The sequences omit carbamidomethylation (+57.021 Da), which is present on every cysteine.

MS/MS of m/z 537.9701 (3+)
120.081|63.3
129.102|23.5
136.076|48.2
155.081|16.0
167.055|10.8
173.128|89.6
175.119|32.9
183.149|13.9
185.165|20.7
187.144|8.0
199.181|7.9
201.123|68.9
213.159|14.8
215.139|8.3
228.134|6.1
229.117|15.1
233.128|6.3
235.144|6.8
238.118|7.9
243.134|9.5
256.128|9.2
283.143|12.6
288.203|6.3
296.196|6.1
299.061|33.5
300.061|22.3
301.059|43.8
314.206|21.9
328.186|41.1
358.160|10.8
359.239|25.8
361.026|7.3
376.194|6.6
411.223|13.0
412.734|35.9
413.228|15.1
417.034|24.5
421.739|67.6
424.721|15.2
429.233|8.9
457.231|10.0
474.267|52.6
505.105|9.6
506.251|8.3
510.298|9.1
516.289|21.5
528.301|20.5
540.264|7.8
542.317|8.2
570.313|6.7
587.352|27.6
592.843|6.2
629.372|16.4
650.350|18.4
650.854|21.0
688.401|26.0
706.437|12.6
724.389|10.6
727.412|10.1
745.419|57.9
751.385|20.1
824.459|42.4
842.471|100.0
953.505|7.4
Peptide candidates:
  TVIVDLEPGTIDAIR (confidence 98%)
Molecular formula: C71H122N18O24
Monoisotopic mass: 1610.8879 Da
Mass error: +0.3 ppm
Intensity explained: 62%
Backbone bonds with an ion: 11 of 14
Protein: Tubulin beta chain (100113958, A0A7M7LMH5)
Protein positions: 63-77
Taxon: Nasonia vitripennis
Observed mass: 1610.888 Da
Order not shown by the fragments: T1-V2, V4-D5, L6-E7
Peak identities:
mz,ion
175.119,y1 +R
288.203,y2 +I
359.239,y3 +A
474.267,y4 +D
587.352,y5 +I
688.401,y6 +T
745.419,y7 +G
842.471,y8 +P
421.739,y8++
201.123,b2 +TV
314.206,b3 +I
528.301,b5 +VD
727.412,y7-H2O
824.459,y8-H2O
412.734,y8-H2O++
413.228,y8-NH3++
953.505,y9-H2O
296.196,b3-H2O
173.128,a2
155.081,internal PG
185.165,internal VI-CO
187.144,internal TI-CO
213.159,internal VI
215.139,internal TI
229.117,internal DL
238.118,internal PGT-H2O
243.134,internal LE
256.128,internal PGT
328.186,internal IVD
358.160,internal DLE
457.231,internal VDLE

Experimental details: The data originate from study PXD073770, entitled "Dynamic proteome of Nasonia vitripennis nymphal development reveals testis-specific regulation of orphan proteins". The sample material stems from Nasonia vitripennis. Cleavage enzyme: trypsin. The peptides were measured on Q Exactive HF.